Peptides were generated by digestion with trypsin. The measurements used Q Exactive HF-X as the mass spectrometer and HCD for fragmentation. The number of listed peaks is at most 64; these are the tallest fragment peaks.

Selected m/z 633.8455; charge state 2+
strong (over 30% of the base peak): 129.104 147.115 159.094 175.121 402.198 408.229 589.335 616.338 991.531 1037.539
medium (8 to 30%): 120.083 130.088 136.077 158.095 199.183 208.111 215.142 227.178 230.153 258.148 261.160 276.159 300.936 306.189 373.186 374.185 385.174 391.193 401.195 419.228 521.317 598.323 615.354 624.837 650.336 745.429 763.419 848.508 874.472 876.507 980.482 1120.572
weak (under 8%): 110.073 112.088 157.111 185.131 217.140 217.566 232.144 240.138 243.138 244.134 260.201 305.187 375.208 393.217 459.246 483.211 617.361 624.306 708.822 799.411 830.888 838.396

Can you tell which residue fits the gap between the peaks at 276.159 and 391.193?
The spacing comes out at 115.034. That corresponds to aspartate (D), residue mass 115.027.

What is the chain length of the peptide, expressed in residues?
Number of residues: 11.

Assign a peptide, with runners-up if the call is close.
* RTTYAGLIDEK (prob. 99%)

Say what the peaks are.
112.088 immonium R-NH3, 129.104 y1-H2O, 130.088 y1-NH3, 136.077 immonium Y, 147.115 y1, 258.148 y2-H2O, 276.159 y2, 391.193 y3, 617.361 y5, 624.837 p-H2O++, 650.336 b6, 745.429 y7, 763.419 b7, 848.508 a8, 876.507 b8, 991.531 b9, 1120.572 b10

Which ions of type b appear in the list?
b6, b7, b8, b9 and b10.

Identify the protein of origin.
Aspartate--tRNA ligase (aspS, A0AB35G123, Leuconostoc gelidum), residues 3 to 13; it is shared, with other genes numbering 1.